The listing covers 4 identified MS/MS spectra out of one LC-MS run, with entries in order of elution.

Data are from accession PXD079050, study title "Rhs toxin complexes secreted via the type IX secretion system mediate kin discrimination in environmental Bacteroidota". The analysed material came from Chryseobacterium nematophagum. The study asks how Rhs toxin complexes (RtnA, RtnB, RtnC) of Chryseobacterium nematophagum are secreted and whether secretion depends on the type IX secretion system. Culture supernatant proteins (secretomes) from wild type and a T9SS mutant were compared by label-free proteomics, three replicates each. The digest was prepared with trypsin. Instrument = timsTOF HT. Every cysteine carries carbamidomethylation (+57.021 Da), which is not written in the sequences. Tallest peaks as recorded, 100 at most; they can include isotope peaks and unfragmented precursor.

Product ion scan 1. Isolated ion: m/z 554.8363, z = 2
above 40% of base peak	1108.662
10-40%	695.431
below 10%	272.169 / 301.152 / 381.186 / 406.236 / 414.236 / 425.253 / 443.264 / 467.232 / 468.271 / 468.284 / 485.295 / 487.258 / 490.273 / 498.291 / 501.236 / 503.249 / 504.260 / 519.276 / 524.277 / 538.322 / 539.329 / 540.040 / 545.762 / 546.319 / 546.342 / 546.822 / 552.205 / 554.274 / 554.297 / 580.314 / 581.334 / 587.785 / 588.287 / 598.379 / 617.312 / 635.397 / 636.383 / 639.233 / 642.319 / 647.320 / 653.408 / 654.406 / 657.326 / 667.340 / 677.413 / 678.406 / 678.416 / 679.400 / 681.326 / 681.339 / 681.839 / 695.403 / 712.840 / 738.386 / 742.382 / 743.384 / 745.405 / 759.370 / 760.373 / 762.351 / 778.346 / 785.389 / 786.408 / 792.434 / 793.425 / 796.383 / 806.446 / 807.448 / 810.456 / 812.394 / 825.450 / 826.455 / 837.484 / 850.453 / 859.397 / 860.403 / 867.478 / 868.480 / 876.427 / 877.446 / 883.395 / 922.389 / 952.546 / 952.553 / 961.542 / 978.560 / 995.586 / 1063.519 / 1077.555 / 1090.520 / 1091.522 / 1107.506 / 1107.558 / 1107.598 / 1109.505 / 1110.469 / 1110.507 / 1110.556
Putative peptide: LKGDPIGRPR - 99%
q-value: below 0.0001
Fragment assignments: y2 (272.169), int KGD (301.152), b4 (414.236), y4-NH3 (468.271), y4 (485.295), y9 2+ (498.291), parent-NH3 2+ (546.319), parent-NH3 2+ 13C (546.822), y5 (598.379), y6-NH3 (678.406), y6 (695.431), y7-NH3 (793.425), y7 (810.456), y8-NH3 (850.453), y8 (867.478), y8 13C (868.480), parent (1108.662)

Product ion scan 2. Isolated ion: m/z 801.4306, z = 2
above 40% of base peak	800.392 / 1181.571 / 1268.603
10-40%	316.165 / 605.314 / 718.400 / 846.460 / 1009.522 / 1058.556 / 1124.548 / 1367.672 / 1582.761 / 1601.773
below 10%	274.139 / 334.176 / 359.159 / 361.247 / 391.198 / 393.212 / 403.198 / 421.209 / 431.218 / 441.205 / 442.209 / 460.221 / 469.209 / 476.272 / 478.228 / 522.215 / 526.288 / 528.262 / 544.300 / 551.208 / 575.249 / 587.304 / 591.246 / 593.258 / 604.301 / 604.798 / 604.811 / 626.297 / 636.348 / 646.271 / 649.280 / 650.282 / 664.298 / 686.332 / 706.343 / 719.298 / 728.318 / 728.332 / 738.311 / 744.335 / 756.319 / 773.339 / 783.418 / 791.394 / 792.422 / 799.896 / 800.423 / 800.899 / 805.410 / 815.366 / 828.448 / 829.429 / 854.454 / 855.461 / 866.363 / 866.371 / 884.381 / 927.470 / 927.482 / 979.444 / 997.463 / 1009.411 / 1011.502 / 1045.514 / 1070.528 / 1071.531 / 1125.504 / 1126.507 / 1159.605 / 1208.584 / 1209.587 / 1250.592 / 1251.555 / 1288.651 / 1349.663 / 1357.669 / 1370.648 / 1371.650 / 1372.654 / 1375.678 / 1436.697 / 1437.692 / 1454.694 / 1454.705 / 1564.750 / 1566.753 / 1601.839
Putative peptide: ILSETPGVVVMDDVK - 90%
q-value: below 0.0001
Fragment assignments: b5-H2O (526.288), b5 (544.300), y6 (706.343), parent-H2O 2+ (792.422), y7 (805.410), y10 (1058.556), y11 (1159.605), y12 (1288.651), y13-H2O (1357.669), y13 (1375.678), parent (1601.839)

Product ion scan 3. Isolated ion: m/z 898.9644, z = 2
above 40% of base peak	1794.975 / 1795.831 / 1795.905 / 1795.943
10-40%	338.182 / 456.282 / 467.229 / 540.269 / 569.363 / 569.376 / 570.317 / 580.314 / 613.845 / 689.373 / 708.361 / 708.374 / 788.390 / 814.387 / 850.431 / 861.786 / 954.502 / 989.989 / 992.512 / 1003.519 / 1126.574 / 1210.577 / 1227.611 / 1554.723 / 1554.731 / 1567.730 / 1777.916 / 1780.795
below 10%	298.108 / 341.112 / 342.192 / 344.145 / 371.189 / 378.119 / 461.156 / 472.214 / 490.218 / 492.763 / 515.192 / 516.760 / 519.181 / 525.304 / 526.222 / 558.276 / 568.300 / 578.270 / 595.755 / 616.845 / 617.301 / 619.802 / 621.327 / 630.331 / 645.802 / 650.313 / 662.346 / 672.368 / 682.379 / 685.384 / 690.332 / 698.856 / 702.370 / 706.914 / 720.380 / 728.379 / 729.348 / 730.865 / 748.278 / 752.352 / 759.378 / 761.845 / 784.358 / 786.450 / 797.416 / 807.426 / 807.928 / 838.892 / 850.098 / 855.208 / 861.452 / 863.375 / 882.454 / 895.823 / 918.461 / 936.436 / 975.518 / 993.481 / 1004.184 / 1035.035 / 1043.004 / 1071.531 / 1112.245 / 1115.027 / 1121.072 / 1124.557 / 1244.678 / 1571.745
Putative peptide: IIDLDTGDFVQIEYR - 99%
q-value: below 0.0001
Fragment assignments: y2 (338.182), y3 (467.229), b5 (570.317), y4 (580.314), y5 (708.374), b7 (728.379), y6 (807.426), y7 (954.502), b10-H2O (1071.531), y9 (1126.574), y10-NH3 (1210.577), y10 (1227.611)

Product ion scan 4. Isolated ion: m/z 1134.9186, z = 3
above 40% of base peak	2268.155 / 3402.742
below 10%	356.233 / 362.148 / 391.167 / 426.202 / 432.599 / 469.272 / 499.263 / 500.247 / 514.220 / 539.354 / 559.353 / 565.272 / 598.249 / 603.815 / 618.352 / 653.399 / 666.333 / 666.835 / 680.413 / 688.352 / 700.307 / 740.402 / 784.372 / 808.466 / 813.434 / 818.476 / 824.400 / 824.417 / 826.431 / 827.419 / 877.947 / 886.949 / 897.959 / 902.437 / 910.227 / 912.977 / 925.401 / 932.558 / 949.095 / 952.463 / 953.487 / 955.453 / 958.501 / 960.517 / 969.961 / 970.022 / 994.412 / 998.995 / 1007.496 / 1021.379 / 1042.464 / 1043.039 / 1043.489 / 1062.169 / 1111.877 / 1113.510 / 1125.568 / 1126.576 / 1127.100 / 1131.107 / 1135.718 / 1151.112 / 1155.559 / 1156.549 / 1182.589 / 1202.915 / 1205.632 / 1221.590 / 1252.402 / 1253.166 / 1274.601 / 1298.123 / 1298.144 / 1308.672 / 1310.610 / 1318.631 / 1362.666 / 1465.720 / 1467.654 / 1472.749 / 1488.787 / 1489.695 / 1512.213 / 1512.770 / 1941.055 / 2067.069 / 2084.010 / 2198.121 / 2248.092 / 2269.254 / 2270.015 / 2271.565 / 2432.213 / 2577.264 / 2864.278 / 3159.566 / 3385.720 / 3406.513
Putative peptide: KFKDVSLLSNISYEEAIEMAYYGASVIHPK - 90%
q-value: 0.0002
Fragment assignments: b5 (618.352), y6 (680.413), y8 (808.466), b7 (818.476), b16 2+ (912.977), b17-H2O 2+ (960.517), y11 (1205.632), b22 2+ (1298.144), y13 (1465.720), b18 (2067.069), b19 (2198.121), b21 (2432.213), b22-H2O (2577.264), b28 (3159.566), parent (3402.742)